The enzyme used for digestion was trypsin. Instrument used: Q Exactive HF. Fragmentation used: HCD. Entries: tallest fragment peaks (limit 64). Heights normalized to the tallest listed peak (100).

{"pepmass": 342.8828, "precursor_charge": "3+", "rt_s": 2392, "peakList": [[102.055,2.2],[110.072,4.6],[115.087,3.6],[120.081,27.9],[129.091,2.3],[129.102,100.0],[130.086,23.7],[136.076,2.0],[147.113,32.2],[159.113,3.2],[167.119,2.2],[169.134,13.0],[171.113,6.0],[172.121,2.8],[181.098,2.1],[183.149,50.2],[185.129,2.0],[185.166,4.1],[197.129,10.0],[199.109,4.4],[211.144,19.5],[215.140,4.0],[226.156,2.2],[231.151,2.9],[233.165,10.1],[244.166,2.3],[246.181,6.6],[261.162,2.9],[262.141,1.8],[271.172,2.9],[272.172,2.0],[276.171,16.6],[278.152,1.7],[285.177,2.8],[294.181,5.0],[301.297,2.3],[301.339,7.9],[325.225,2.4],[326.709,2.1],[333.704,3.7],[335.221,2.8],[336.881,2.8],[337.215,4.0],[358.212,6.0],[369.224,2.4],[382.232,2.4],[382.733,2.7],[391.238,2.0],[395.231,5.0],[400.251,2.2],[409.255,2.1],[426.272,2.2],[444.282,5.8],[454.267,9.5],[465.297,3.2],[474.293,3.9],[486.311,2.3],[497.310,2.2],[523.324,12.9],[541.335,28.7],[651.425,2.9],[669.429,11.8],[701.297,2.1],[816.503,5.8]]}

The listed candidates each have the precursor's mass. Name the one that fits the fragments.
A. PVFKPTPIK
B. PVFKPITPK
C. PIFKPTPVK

Option C: PIFKPTPVK. For the b and y ions, the match counts are 4 for A, 5 for B and 14 for C.

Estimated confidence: 99%
Peak labels:
- 129.10: y1-H2O
- 183.15: a2
- 147.11: y1
- 541.34: y5
- 120.08: imm F
- 130.09: y1-NH3
- 211.14: b2
- 276.17: internal-FK
- 169.13: internal-PV-CO
- 523.32: y5-H2O
- 669.43: y6
- 233.17: internal-IF-CO
- 197.13: internal-PV
- 246.18: y2
- 171.11: internal-PT-CO
- 358.21: b3
- 816.50: y7
- 444.28: y4
- 395.23: internal-PTPV
- 199.11: internal-PT
- 333.70: b6-H2O(2+)
- 465.30: y8(2+)
- 651.43: y6-H2O
- 271.17: y5(2+)
- 261.16: internal-IF
- 172.12: y3(2+)
- 336.88: parent-H2O(3+)
- 335.22: y6(2+)
- 382.23: b7-H2O(2+)
- 325.23: y3-H2O
- 486.31: b4
- 226.16: internal-KP
- 426.27: y4-H2O
- 181.10: internal-PT-H2O
- 326.71: y6-NH3(2+)
- 391.24: b7(2+)